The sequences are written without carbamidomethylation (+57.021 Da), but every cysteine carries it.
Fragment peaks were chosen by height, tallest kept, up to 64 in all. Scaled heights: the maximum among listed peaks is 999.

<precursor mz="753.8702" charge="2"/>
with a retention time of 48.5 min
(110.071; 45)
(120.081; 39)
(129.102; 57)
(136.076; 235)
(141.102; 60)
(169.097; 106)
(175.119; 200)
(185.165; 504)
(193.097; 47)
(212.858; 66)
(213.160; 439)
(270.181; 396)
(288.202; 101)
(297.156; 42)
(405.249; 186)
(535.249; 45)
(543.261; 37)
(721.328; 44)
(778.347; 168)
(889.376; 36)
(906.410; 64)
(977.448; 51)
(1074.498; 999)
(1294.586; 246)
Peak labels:
- immonium Y, 136.076
- PA-CO internal, 141.102
- PA internal, 169.097
- y1, 175.119
- a2, 185.165
- b2, 213.160
- b3, 270.181
- PAQ internal, 297.156
- y5, 535.249
- y6, 721.328
- y7, 778.347
- y8-NH3, 889.376
- y8, 906.410
- y9, 977.448
- y10, 1074.498
- y12, 1294.586
Match: LVGYPAQGWSGSER (0.99)
Molecular formula: C67H99N19O21 | Precursor error: -0.3 ppm | Precursor neutral mass: 1505.726 Da | Residues whose order the peaks leave open: L1-V2, S10-E13

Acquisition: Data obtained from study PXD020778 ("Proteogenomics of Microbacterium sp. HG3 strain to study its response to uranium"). Sampled organism(s): Microbacterium sp. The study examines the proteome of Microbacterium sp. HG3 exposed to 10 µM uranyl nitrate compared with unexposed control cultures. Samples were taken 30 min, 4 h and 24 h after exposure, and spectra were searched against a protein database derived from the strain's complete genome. Sample details: strain: HG3. The enzyme used for digestion was trypsin. MS/MS acquired on Q Exactive HF.